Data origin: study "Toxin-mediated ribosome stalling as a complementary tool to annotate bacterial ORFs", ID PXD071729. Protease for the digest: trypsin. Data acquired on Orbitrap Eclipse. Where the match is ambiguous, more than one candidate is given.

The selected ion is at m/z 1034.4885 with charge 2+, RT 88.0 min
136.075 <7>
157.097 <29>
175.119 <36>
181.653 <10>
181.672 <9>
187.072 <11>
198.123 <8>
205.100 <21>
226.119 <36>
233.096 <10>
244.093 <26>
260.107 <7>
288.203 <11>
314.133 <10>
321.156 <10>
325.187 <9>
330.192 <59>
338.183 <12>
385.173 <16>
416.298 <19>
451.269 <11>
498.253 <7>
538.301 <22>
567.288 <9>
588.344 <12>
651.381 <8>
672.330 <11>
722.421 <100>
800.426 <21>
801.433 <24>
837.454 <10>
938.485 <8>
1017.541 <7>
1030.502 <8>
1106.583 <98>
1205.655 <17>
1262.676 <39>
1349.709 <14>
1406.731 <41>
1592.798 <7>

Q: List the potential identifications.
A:
* TMQDGEGSGVAPTDALSLYR, probability 99%

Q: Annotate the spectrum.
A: 175.119 [y1] | 338.183 [y2] | 451.269 [y3] | 538.301 [y4] | 651.381 [y5] | 722.421 [y6] | 837.454 [y7] | 938.485 [y8] | 1106.583 [y10] | 1205.655 [y11] | 1262.676 [y12] | 1349.709 [y13] | 1406.731 [y14] | 1592.798 [y16] | 233.096 [b2] | 321.156 [y2-NH3] | 1017.541 [y9-H2O] | 205.100 [a2] | 157.097 [internal GV] | 187.072 [internal GE] | 244.093 [internal QD] | 260.107 [internal MQ] | 314.133 [internal PTD] | 325.187 [internal GVAP] | 385.173 [internal APTD] | 498.253 [internal PTDAL] | 136.075 [Imm-Y]